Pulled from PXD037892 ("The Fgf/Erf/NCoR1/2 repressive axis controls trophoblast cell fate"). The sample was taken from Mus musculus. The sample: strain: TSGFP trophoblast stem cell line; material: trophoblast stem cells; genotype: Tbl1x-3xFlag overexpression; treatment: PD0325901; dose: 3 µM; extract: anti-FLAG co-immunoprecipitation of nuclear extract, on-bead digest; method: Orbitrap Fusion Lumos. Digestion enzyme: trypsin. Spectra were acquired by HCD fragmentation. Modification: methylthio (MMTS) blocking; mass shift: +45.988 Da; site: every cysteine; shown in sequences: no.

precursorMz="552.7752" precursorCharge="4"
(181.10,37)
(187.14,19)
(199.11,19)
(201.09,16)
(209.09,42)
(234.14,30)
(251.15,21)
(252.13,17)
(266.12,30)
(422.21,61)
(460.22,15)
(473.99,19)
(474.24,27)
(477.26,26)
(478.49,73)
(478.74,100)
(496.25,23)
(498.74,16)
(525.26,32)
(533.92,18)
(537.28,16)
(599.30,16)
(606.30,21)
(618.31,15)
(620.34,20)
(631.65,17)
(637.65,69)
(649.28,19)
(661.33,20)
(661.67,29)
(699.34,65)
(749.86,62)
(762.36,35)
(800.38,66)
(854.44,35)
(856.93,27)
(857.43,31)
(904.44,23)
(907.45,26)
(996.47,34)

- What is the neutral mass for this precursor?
  A neutral mass of 2207.072 Da follows from (m/z − 1.00728) × 4.

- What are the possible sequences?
  EPAPTLTTGESKPHSGPGTESK [99%]

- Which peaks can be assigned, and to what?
  y2 +SK = 234.14, y6 = 618.31, y8 +SG = 762.36, y10 +PH = 996.47, y10++ = 498.74, y12++ +SK = 606.30, y14++ +GE = 699.34, y15++ +T = 749.86, y16++ +T = 800.38, y16+++ = 533.92, y17++ +L = 856.93, y18++ +T = 907.45, y19+++ +P = 637.65, y19++++ = 478.49, y20+++ +A = 661.33, y20++++ = 496.25, b2-H2O = 209.09, a2 = 199.11, y19++++ iso1 = 478.74, y20+++ iso1 = 661.67, y17++ iso1 = 857.43